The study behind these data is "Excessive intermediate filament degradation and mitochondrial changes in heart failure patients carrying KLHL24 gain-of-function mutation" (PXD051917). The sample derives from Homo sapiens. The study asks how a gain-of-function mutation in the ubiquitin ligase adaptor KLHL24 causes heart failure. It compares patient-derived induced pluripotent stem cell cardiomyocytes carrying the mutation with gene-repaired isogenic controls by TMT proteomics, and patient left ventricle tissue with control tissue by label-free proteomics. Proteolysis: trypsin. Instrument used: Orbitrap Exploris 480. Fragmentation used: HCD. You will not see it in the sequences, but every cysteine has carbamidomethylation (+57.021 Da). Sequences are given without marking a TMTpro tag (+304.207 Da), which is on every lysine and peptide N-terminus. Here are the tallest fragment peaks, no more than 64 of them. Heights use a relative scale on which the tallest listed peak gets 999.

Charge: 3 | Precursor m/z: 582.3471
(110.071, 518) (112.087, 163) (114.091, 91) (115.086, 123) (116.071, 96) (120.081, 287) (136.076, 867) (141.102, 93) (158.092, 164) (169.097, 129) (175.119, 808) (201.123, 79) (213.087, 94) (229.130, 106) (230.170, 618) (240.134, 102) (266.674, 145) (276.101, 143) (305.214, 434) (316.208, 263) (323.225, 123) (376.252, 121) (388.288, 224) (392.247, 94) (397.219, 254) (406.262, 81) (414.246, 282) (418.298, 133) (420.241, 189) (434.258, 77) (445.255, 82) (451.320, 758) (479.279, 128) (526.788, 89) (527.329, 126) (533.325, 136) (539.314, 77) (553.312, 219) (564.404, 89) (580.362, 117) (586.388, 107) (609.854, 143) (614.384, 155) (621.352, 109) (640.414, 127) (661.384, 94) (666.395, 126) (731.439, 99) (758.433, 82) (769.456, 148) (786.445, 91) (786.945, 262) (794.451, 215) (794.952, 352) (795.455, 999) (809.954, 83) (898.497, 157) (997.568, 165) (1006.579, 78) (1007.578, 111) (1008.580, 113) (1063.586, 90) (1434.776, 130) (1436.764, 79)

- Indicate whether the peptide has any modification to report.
  Negative.

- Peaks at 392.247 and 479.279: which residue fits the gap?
  The interval measures 87.032 and matches serine (S), residue mass 87.032.

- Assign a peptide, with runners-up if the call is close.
  SSIRVEEIIPAAR (0.99)

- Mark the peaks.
  imm(R-NH3) at 112.087, y1-NH3 at 158.092, y1 at 175.119, y2-NH3 at 229.130, internal PAA at 240.134, intact tag at 305.214, b1 at 392.247, y4-NH3 at 397.219, y4 at 414.246, b2 at 479.279, y5 at 527.329, b7++ at 553.312, b8++ at 609.854, y6 at 640.414, b9++ at 666.395, b4-NH3 at 731.439, y7 at 769.456, y8 at 898.497, y9 at 997.568

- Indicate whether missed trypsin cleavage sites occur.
  The missed-cleavage count is 1, with no cut after R4.

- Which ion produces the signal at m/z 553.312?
  What appears at m/z 553.312 is b7++, namely the first 7 residues (SSIRVEE), charge 2+.

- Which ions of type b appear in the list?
  b1, b2, b7, b8 and b9.